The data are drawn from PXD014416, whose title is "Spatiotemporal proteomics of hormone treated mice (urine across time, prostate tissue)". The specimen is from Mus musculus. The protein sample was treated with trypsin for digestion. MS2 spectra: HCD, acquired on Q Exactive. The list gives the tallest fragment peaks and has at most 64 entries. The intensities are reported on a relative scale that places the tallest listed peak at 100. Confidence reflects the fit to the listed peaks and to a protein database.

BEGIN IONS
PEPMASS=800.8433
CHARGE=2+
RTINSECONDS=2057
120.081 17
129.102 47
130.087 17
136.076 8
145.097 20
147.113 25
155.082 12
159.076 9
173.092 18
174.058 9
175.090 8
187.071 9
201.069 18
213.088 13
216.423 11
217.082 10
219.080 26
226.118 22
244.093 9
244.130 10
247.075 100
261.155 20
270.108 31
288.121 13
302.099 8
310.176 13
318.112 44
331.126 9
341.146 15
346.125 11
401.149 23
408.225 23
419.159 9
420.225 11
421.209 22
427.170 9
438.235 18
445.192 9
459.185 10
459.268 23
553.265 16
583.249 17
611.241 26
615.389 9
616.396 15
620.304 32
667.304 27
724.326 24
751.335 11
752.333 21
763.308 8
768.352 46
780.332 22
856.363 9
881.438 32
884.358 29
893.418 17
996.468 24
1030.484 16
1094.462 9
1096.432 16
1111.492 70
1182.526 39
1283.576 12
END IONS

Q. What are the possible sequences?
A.
* MDATAN[Deamidated]DITNDQYK	99%

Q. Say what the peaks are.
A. {"y1-H2O": 129.102, "y1-NH3": 130.087, "Imm-Y": 136.076, "internal AT-CO": 145.097, "y1": 147.113, "internal AT-H2O": 155.082, "internal DA-CO": 159.076, "internal AT": 173.092, "internal DA": 187.071, "a2": 219.080, "internal ATA-H2O": 226.118, "internal DQ": 244.093, "internal ATA": 244.130, "b2": 247.075, "internal DAT-H2O": 270.108, "internal DAT": 288.121, "internal AN[Deamidated]D": 302.099, "y2": 310.176, "b3": 318.112, "internal TND": 331.126, "b4-H2O": 401.149, "b4": 419.159, "y3-H2O": 420.225, "y3-NH3": 421.209, "y3": 438.235, "internal N[Deamidated]DIT": 445.192, "internal TNDQ": 459.185, "y4": 553.265, "y10-NH3++": 583.249, "y5": 667.304, "y6": 768.352, "y7": 881.438, "y8": 996.468, "y9-NH3": 1094.462, "y9": 1111.492, "y10": 1182.526, "y11": 1283.576}

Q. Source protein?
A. Protein disulfide-isomerase A4 (Pdia4, P08003), residues 576 to 589.